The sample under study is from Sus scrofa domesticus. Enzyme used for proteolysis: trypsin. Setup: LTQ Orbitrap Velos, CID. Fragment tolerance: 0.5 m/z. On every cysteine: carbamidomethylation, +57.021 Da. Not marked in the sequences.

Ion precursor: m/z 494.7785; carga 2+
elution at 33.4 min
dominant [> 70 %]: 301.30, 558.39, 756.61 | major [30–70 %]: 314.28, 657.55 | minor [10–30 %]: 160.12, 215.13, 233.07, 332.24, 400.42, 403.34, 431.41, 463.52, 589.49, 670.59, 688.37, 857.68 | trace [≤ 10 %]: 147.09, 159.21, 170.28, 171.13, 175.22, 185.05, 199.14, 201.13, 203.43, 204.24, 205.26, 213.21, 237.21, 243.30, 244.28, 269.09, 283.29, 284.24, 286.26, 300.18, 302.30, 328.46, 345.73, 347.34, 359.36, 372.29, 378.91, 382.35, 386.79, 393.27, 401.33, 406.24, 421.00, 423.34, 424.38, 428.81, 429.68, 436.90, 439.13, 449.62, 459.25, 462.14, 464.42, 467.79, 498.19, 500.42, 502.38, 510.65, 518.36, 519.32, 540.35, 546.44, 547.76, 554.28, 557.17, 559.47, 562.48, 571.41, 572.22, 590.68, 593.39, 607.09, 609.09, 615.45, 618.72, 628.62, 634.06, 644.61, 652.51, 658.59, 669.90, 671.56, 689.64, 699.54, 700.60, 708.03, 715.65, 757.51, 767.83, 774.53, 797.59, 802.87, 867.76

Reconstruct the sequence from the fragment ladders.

The neutral mass of the precursor (m/z 494.7785, 2+) is 987.542 Da.

y series, C-terminal end first, starting from the mass of water plus a proton (19.018):
y2 204.24: +185.22 = possibly A + N, or G + K/Q
y3 301.30: +97.06 = P
y4 400.42: +99.12 = V
y6 558.39: +157.97 = possibly A + S, or G + T
y7 657.55: +99.16 = V
y8 756.61: +99.06 = V
y9 857.68: +101.07 = T
MH+ minus the last y ion: 130.87 = M

b ions, from the N-terminus, starting at a proton (1.007):
b? 332.24: +331.23 = a gap of unknown composition
b? 431.41: +99.17 = V
b? 518.36: +86.95 = S
b? 589.49: +71.13 = A
b? 688.37: +98.88 = V
Step from the final b ion to the whole peptide (MH+ - H2O): 282.17 = a gap of unknown composition

These steps get as far as MTVVSAVP[gap 185.22], leaving the gaps open.

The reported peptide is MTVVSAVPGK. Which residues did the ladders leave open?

185.22: GK, 185.116 by calculation
Calculated mass 987.542 Da; observed 987.542 Da.

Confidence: almost certain
Peak annotations:
204.24	y2
301.30	y3
400.42	y4
558.39	y6
657.55	y7
756.61	y8
857.68	y9
332.24	b3
431.41	b4
518.36	b5
589.49	b6
688.37	b7
283.29	y3-H2O
382.35	y4-H2O
215.13	b2-H2O
314.28	b3-H2O
500.42	b5-H2O
571.41	b6-H2O
670.59	b7-H2O
205.26	a2
403.34	a4
401.33	y4 13C
559.47	y6 13C
590.68	b6 13C
658.59	y7 13C
671.56	b7-H2O 13C
757.51	y8 13C